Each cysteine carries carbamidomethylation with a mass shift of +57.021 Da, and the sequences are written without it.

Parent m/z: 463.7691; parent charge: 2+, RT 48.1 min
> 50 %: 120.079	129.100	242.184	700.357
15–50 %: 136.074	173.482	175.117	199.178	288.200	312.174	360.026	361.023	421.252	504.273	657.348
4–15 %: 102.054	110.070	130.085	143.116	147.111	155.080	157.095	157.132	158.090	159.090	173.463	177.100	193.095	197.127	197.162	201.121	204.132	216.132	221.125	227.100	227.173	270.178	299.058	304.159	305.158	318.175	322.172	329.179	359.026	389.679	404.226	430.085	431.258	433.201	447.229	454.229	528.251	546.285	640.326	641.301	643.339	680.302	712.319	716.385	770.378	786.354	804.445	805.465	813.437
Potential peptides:
- IIGPLEER (0.99)
Modified residues: none
Chemical formula: C41H71N11O13
Calculated mass: 925.5233 Da
Explained intensity: 25%
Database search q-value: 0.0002
From protein: UDP-glucose ceramide glucosyltransferase-like 1 (ROHU_017340, A0A498NGH7)
Species: Labeo rohita
Precursor neutral mass: 925.524 Da
Order not shown by the fragments: none
Fragment matches:
y1+	175.117
y2+	304.159
y3+	433.201
y4+	546.285
y5+	643.339
y5++	322.172
y6+	700.357
y7+	813.437
b2+	227.173
y1-NH3+	158.090
a2+	199.178
imm(E)	102.054

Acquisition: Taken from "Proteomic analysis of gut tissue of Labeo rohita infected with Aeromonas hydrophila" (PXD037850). This sample is of Labeo rohita origin. Protein cleavage by trypsin. Acquisition: HCD on Orbitrap Fusion.